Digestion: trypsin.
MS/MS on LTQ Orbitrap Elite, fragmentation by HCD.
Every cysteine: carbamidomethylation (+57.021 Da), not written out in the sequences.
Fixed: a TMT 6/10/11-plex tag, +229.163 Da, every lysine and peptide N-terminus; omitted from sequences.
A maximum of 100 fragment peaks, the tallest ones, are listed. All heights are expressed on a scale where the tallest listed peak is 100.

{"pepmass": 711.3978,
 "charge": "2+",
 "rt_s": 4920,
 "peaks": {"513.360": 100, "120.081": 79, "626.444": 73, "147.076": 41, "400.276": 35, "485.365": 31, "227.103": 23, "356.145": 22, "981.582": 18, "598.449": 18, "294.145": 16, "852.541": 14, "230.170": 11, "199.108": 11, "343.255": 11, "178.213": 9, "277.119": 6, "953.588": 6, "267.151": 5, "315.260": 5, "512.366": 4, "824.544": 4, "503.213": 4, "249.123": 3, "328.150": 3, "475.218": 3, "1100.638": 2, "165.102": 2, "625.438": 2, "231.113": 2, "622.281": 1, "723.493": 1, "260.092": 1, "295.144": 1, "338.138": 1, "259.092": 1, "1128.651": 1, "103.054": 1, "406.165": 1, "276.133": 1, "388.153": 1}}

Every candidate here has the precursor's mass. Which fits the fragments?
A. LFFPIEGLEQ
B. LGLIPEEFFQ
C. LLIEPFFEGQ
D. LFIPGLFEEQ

Choice B, LGLIPEEFFQ.

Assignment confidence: high
Fragment assignments:
mz,ion
147.076,y1
294.145,y2
343.255,b1
400.276,b2
513.360,b3
626.444,b4
723.493,b5
852.541,b6
981.582,b7
1128.651,b8
276.133,y2-H2O
277.119,y2-NH3
315.260,a1
485.365,a3
598.449,a4
824.544,a6
953.588,a7
199.108,PE-CO internal
227.103,PE internal
259.092,EE internal
267.151,FF-CO internal
295.144,FF internal
356.145,PEE internal
503.213,PEEF internal
120.081,immonium F
230.170,intact tag